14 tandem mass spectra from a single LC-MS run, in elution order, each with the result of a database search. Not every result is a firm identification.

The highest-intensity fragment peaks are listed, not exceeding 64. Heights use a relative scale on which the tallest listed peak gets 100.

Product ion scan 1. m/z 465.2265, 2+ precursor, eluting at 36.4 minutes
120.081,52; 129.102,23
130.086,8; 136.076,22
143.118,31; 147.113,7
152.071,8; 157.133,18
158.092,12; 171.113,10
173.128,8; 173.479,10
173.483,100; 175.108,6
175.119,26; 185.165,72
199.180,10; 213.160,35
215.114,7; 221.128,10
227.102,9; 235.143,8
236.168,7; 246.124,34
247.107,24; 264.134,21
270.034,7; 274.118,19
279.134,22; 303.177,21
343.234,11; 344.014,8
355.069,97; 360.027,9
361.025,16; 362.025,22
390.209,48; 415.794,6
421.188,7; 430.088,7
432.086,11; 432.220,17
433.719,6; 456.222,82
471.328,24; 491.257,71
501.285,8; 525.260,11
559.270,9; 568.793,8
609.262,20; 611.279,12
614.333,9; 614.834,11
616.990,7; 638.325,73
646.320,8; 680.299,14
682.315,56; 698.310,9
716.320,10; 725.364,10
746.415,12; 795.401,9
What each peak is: [(175.119, "y1+"), (390.209, "y4+"), (491.257, "y5+"), (638.325, "y6+"), (698.310, "b6+"), (158.092, "y1-NH3+"), (215.114, "y2-NH3+"), (274.118, "b2-H2O+"), (421.188, "b3-H2O+"), (680.299, "b6-H2O+"), (264.134, "a2+"), (456.222, "p-H2O++"), (120.081, "imm(F)"), (136.076, "imm(Y)")]
Putative peptide: QYFTGTGR
Reliability: confident
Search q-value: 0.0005 | Protein's organism: Chlamydomonas reinhardtii | Stretches of unproven order: Q1-Y2, G5-T6

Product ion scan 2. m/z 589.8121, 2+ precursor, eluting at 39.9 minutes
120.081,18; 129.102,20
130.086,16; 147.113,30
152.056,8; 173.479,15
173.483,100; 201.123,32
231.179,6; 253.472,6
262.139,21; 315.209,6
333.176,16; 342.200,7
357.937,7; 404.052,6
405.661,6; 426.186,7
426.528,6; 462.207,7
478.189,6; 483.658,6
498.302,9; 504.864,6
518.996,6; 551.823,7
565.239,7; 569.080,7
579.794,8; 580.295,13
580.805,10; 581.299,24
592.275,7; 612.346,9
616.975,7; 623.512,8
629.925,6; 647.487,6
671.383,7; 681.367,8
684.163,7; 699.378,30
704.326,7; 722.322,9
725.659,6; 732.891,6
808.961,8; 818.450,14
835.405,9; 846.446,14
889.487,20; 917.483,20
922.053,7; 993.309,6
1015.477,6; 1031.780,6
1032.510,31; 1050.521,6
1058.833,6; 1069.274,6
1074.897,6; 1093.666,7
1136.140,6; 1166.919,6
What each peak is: [(147.113, "y1+"), (262.139, "y2+"), (333.176, "y3+"), (498.302, "b4+"), (612.346, "b5+"), (699.378, "b6+"), (846.446, "b7+"), (917.483, "b8+"), (1032.510, "b9+"), (129.102, "y1-H2O+"), (130.086, "y1-NH3+"), (681.367, "b6-H2O+"), (1015.477, "b9-NH3+"), (671.383, "a6+"), (818.450, "a7+"), (889.487, "a8+"), (580.805, "p-H2O++"), (581.299, "p-NH3++"), (342.200, "int(LVE)"), (478.189, "int(ENSF)"), (120.081, "imm(F)")]
Putative peptide: RLVENSFADK
Reliability: confident
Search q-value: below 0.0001 | Protein's organism: Chlamydomonas reinhardtii | Stretches of unproven order: R1-E4

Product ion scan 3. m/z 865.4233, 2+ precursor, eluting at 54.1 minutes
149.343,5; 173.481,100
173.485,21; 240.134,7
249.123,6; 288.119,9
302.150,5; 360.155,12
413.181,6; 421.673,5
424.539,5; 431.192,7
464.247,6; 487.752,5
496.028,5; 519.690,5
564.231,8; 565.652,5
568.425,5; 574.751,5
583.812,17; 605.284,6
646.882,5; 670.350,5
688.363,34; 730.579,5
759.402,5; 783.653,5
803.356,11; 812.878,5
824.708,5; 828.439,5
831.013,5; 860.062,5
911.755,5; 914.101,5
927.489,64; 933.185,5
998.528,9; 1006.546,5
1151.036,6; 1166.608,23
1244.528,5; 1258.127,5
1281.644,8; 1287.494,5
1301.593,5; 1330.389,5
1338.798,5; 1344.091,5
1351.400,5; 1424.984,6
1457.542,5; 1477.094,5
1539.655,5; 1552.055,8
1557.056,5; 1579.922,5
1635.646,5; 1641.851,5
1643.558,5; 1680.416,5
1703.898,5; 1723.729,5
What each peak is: [(688.363, "y8+"), (759.402, "y9+"), (927.489, "y11+"), (464.247, "y11++"), (998.528, "y12+"), (1166.608, "y14+"), (583.812, "y14++"), (1281.644, "y15+"), (564.231, "b5+"), (803.356, "b8+"), (670.350, "y8-H2O+"), (360.155, "b3-H2O+"), (431.192, "b4-H2O+"), (249.123, "a2+"), (240.134, "int(PAA)"), (288.119, "int(TAD)")]
Putative peptide: EFTADPAAPAAPGTGTAGK
Reliability: fairly confident
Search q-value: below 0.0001 | Protein's organism: Chlamydomonas reinhardtii | Stretches of unproven order: E1-A4, P6-A7, P9-A10, P12-K19

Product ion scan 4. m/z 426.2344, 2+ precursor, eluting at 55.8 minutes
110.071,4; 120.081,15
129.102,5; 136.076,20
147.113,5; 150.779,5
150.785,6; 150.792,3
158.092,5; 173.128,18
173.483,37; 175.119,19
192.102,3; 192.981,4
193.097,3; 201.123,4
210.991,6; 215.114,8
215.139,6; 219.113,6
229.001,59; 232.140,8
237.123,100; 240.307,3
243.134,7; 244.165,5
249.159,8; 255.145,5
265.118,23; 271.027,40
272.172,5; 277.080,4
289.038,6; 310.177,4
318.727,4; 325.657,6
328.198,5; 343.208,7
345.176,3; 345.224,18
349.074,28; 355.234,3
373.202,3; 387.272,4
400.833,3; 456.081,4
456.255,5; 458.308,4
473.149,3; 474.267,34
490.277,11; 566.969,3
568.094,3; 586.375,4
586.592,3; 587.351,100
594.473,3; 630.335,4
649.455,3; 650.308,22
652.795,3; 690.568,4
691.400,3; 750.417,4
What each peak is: [(175.119, "y1+"), (232.140, "y2+"), (345.224, "y3+"), (474.267, "y4+"), (587.351, "y5+"), (750.417, "y6+"), (265.118, "b2+"), (158.092, "y1-NH3+"), (215.114, "y2-NH3+"), (328.198, "y3-NH3+"), (456.255, "y4-H2O+"), (237.123, "a2+"), (215.139, "int(IE-CO)"), (243.134, "int(IE)"), (136.076, "imm(Y)")]
Putative peptide: TYIELGR
Reliability: confident
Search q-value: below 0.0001 | Protein's organism: Chlamydomonas reinhardtii | Stretches of unproven order: none

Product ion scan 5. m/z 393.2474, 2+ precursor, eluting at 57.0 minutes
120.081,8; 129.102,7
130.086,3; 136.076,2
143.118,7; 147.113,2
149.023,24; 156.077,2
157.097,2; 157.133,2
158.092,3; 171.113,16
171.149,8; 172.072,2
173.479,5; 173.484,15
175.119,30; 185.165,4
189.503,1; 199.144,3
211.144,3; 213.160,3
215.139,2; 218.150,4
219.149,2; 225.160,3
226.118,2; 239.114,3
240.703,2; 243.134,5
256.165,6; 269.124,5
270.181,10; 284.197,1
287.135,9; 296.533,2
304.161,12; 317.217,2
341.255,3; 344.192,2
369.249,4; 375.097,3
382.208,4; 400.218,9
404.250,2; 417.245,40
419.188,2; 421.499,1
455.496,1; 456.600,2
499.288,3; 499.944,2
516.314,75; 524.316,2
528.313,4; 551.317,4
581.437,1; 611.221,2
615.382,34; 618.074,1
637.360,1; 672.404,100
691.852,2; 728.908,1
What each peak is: [(175.119, "y1+"), (304.161, "y2+"), (417.245, "y3+"), (516.314, "y4+"), (615.382, "y5+"), (672.404, "y6+"), (171.113, "b2+"), (270.181, "b3+"), (369.249, "b4+"), (158.092, "y1-NH3+"), (287.135, "y2-NH3+"), (400.218, "y3-NH3+"), (499.288, "y4-NH3+"), (143.118, "a2+"), (341.255, "a4+"), (129.102, "int(GV-CO)"), (157.097, "int(GV)"), (171.149, "int(VV-CO)"), (185.165, "int(VL-CO)"), (199.144, "int(VV)"), (213.160, "int(VL)"), (215.139, "int(LE-CO)"), (243.134, "int(LE)"), (256.165, "int(GVV)")]
Putative peptide: LGVVLER
Reliability: confident
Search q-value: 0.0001 | Protein's organism: Chlamydomonas reinhardtii | Stretches of unproven order: none

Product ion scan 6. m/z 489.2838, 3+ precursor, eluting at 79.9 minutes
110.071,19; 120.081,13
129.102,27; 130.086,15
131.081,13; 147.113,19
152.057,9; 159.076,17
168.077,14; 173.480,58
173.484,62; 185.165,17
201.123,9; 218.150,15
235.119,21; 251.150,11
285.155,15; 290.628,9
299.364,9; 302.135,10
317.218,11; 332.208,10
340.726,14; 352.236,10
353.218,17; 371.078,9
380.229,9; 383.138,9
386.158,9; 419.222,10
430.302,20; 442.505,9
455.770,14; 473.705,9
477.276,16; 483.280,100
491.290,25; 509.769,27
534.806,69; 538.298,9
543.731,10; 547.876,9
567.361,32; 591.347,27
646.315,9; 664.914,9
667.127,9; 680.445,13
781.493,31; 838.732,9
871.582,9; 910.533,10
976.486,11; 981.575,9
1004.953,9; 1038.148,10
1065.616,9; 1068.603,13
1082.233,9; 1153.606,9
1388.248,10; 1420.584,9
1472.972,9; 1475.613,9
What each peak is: [(147.113, "y1+"), (218.150, "y2+"), (317.218, "y3+"), (430.302, "y4+"), (567.361, "y5+"), (680.445, "y6+"), (340.726, "y6++"), (781.493, "y7+"), (910.533, "y8+"), (455.770, "y8++"), (981.575, "y9+"), (491.290, "y9++"), (1068.603, "y10+"), (534.806, "y10++"), (591.347, "y11++"), (285.155, "b3+"), (129.102, "y1-H2O+"), (130.086, "y1-NH3+"), (201.123, "y2-NH3+"), (168.077, "b2-H2O+"), (380.229, "b4-H2O+"), (538.298, "b6-H2O+"), (509.769, "b10-H2O++"), (483.280, "p-H2O+++"), (131.081, "int(SA-CO)"), (159.076, "int(SA)"), (251.150, "int(LH)"), (302.135, "int(AET)"), (110.071, "imm(H)")]
Putative peptide: QGVISAETLHLVAK
Reliability: confident
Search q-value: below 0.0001 | Protein's organism: Chlamydomonas reinhardtii | Stretches of unproven order: Q1-V3

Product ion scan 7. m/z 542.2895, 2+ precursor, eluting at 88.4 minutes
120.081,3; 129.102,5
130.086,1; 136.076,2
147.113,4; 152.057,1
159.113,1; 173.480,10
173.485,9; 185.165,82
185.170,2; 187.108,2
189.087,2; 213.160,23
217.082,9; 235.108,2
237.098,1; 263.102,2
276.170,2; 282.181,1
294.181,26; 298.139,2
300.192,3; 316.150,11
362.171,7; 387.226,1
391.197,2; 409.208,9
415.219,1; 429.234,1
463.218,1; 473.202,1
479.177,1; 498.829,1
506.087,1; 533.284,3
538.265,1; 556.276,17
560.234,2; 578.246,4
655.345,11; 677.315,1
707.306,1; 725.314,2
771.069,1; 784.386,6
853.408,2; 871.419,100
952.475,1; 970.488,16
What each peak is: [(147.113, "y1+"), (294.181, "y2+"), (409.208, "y3+"), (556.276, "y4+"), (655.345, "y5+"), (784.386, "y6+"), (871.419, "y7+"), (970.488, "y8+"), (213.160, "b2+"), (300.192, "b3+"), (429.234, "b4+"), (129.102, "y1-H2O+"), (130.086, "y1-NH3+"), (276.170, "y2-H2O+"), (391.197, "y3-H2O+"), (538.265, "y4-H2O+"), (853.408, "y7-H2O+"), (952.475, "y8-H2O+"), (282.181, "b3-H2O+"), (185.165, "a2+"), (533.284, "p-H2O++"), (159.113, "int(VS-CO)"), (187.108, "int(VS)"), (189.087, "int(SE-CO)"), (217.082, "int(SE)"), (235.108, "int(FD-CO)"), (263.102, "int(FD)"), (298.139, "int(VSE-H2O)"), (316.150, "int(VSE)"), (362.171, "int(VFD)"), (415.219, "int(VSEV)"), (463.218, "int(SEVF)"), (120.081, "imm(F)")]
Putative peptide: IVSEVFDFK
Reliability: confident
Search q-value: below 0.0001 | Protein's organism: Chlamydomonas reinhardtii | Stretches of unproven order: none

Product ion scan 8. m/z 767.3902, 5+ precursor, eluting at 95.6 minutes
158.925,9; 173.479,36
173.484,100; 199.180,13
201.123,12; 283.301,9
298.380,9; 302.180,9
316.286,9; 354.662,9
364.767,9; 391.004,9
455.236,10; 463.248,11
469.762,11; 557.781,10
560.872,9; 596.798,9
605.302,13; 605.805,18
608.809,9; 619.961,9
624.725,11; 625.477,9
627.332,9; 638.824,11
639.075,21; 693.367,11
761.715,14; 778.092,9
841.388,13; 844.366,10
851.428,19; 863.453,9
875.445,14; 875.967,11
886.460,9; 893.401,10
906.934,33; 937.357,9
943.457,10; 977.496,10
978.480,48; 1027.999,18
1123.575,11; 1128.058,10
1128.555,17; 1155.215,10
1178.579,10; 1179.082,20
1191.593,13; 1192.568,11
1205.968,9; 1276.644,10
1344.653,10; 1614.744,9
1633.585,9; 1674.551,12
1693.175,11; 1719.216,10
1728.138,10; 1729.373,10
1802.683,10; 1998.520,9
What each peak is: [(906.934, "y16++"), (1027.999, "y18++"), (1128.058, "y20++"), (1178.579, "y21++"), (1276.644, "y23++"), (851.428, "y23+++"), (201.123, "b2+"), (693.367, "b6+"), (1123.575, "b10+"), (605.805, "b11++"), (596.798, "b11-H2O++"), (1128.555, "y20++ isotope"), (1179.082, "y21++ isotope")]
Putative peptide: SLQHVQTIDTSAPVTSIEISFDQQHITTAEGSHVR
Reliability: fairly confident
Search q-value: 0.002 | Protein's organism: Chlamydomonas reinhardtii | Stretches of unproven order: S1-L2, Q3-Q6, T7-T10, P13-V14, S16-I17, E18-I19, S20-R35

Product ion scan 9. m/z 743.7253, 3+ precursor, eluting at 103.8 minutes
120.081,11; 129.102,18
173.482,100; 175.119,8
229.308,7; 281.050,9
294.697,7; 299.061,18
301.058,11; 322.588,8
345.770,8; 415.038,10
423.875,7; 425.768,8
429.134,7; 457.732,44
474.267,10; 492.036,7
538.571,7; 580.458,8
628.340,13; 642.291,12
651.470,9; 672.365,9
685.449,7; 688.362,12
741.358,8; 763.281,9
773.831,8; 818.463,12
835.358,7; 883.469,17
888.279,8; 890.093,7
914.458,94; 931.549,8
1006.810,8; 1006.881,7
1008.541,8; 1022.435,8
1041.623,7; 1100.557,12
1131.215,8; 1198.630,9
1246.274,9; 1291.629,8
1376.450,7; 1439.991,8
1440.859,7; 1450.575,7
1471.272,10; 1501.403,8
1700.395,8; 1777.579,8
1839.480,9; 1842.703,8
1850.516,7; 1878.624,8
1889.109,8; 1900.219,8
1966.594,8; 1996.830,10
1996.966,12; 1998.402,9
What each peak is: [(175.119, "y1+"), (474.267, "y4+"), (688.362, "y6+"), (914.458, "y8+"), (457.732, "y8++"), (1100.557, "y10+"), (883.469, "b8+"), (1198.630, "b11-H2O+"), (642.291, "int(PC(+57.02)DGVL)"), (120.081, "imm(F)")]
Putative peptide: IKPC(+57.02)DGVLVFSVPEDVAVER
Reliability: fairly confident
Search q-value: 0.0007 | Protein's organism: Chlamydomonas reinhardtii | Stretches of unproven order: I1-L8, V9-F10, S11-V12, P13-E14, D15-V16, A17-E19

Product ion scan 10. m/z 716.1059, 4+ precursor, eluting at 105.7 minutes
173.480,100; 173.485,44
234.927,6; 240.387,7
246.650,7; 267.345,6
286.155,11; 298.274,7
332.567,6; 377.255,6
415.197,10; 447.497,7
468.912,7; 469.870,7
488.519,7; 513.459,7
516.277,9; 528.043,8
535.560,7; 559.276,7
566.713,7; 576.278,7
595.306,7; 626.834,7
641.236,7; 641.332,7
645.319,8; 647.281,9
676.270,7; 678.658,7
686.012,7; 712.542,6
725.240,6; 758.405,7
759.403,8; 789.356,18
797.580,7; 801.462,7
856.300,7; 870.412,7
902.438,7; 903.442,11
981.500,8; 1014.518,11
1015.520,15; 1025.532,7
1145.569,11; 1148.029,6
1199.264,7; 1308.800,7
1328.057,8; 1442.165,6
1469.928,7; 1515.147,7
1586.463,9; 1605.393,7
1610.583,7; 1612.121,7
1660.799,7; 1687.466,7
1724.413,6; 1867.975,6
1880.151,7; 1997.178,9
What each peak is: [(516.277, "y6+"), (645.319, "y7+"), (758.405, "y8+"), (981.500, "b8+")]
Putative peptide: KKYPDVSYADLFQM(+15.99)ASATAIEASGGPK
Reliability: tentative
Probable co-eluting peptide: VWELLIC(+57.02)DPER, charge 2, m/z 715.36; its peaks: b2+ 286.155, b3+ 415.197, y5+ 676.270, y6+ 789.356, y7+ 902.438, y8+ 1015.520

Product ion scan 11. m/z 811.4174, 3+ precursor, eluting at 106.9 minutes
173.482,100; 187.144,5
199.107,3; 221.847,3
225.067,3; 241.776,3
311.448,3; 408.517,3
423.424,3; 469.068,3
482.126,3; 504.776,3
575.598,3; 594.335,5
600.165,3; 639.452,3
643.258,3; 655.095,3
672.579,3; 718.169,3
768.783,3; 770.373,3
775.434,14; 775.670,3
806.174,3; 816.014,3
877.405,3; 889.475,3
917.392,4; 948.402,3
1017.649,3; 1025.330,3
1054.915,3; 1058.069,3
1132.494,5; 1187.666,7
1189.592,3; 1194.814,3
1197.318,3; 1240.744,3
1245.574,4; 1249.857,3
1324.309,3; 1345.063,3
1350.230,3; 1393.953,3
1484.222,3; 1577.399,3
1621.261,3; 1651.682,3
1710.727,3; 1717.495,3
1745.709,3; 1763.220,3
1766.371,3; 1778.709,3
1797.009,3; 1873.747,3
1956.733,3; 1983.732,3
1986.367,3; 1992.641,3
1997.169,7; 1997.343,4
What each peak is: [(775.434, "y7+"), (1187.666, "y11+"), (594.335, "y11++"), (1132.494, "b10+"), (1245.574, "b11+"), (770.373, "b14-NH3++")]
Putative peptide: AKEC(+57.02)NTGLEELPTLTPFVVEGK
Reliability: tentative

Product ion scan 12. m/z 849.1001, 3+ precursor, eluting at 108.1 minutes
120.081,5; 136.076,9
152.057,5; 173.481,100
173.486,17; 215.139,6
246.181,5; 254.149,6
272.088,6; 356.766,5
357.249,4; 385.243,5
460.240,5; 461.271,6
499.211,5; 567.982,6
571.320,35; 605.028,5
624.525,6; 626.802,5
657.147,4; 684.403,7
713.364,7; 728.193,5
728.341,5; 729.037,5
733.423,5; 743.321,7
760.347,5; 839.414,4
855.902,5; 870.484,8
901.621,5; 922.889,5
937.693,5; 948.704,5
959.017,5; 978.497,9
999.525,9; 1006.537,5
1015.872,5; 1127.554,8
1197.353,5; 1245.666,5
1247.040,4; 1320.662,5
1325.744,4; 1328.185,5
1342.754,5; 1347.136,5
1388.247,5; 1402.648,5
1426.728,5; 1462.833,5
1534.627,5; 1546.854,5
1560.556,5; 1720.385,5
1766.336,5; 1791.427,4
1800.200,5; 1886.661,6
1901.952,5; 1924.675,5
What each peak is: [(246.181, "y2+"), (461.271, "y5+"), (978.497, "y9+"), (215.139, "b2+"), (385.243, "b4+"), (1127.554, "b11+"), (254.149, "b3-H2O+"), (357.249, "a4+")]
Putative peptide: LTGLPTDTEAQVQAAAEQLM(+15.99)SAGVK
Reliability: fairly confident
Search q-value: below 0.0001 | Protein's organism: Chlamydomonas reinhardtii | Stretches of unproven order: L1-T2, G3-L4, P5-Q11, V12-A16, E17-M20, S21-G23, V24-K25

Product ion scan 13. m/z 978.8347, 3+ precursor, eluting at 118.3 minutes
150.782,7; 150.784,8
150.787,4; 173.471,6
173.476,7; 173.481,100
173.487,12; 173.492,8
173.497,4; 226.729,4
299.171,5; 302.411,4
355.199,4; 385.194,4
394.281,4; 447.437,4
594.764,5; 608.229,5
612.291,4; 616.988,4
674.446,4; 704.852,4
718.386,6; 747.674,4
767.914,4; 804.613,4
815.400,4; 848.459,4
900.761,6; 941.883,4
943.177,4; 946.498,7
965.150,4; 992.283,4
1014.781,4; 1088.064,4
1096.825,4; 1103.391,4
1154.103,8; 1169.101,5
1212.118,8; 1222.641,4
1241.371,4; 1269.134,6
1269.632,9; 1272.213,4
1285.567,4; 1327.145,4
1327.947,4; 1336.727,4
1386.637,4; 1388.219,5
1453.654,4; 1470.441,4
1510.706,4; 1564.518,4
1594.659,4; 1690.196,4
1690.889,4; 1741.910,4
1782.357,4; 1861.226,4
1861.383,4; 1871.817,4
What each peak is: [(718.386, "y6+"), (946.498, "y8+"), (1222.641, "y10+"), (767.914, "y13++"), (1154.103, "y20++"), (1269.134, "y22++"), (299.171, "b4+"), (815.400, "y7-H2O+"), (1269.632, "y22++ isotope")]
Putative peptide: LGGAVDDDM(+15.99)ANLLVAQLLYLDSVDNKR
Reliability: fairly confident
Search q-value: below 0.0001 | Protein's organism: Chlamydomonas reinhardtii | Stretches of unproven order: L1-A4, D8-V14, A15-L17, L18-Y19, L20-D21, S22-R27

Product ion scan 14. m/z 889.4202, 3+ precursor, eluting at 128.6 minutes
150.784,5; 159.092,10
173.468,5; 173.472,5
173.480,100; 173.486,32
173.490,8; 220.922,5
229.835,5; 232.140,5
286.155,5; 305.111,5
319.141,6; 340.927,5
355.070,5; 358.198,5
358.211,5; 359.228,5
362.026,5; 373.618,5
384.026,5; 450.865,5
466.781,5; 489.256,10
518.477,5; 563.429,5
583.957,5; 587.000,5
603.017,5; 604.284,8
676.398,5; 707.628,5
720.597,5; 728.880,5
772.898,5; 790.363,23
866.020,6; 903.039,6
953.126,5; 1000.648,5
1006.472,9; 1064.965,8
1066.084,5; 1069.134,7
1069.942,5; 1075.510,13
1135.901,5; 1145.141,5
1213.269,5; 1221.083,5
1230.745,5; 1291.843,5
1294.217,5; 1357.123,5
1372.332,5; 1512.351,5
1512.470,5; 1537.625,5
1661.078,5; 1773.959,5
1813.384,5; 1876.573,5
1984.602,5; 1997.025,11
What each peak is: [(232.140, "y2+"), (489.256, "y4+"), (604.284, "y5+"), (790.363, "y6+"), (1075.510, "y8+"), (319.141, "b3+"), (159.092, "imm(W)")]
Putative peptide: GFNPAEVAEQYGQSLWVWDWAGR
Reliability: fairly confident
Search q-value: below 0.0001 | Protein's organism: Chlamydomonas reinhardtii | Stretches of unproven order: G1-N3, P4-L15, W16-V17, W20-A21, G22-R23

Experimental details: Organism: Chlamydomonas reinhardtii. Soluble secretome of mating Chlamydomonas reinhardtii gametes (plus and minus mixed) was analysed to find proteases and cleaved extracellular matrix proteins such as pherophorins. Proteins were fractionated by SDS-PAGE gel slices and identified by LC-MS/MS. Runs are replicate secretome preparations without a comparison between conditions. Sample details: material: soluble secretome of mating gametes; extract: SDS-PAGE gel slice, tryptic digest. Digestion of the proteins employed trypsin. For these measurements the instrument was Orbitrap Fusion and fragmentation was done by HCD.